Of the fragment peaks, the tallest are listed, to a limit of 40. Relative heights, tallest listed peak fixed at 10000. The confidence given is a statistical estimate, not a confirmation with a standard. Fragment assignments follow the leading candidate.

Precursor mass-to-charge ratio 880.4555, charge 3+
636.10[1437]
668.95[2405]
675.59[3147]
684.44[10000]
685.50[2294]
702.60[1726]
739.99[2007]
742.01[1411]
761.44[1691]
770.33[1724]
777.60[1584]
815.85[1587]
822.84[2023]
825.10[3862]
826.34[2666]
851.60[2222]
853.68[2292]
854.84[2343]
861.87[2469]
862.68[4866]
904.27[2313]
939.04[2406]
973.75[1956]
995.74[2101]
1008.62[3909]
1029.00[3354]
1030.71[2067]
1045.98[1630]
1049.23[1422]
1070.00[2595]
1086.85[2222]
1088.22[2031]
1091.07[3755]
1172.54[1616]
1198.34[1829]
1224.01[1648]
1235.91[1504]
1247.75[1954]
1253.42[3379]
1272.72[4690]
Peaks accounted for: 702.60 is y6 | 815.85 is y7 +L | 973.75 is y9 +SA | 1086.85 is y10 +I | 636.10 is y12²⁺ +PS | 684.44 is y13²⁺ +P | 742.01 is y14²⁺ +D | 1045.98 is y19²⁺ | 1272.72 is b11 | 904.27 is b17-H2O²⁺ | 777.60 is y15²⁺ or b14²⁺ | 825.10 is b15-H2O²⁺ or y16-H2O²⁺
Potential peptides: {"EPPPEFEFIADPPSISALDLDIVK": 0.90}
Calculated monoisotopic mass: 2638.3418 Da | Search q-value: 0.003 | Organism: Drosophila melanogaster | Measured neutral mass: 2638.345 Da

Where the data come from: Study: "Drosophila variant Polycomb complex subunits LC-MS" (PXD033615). This one is from Drosophila melanogaster. Conditions of this sample: material: embryo nuclear extract; time: 12 to 24 h embryos; treatment: bait Jarid2; genotype: BioTAP-tagged transgenic line; method: BioTAP-XL affinity purification. The protease used was trypsin. Spectra were acquired by CID fragmentation. MS2 resolution: low (0.5 m/z tolerance).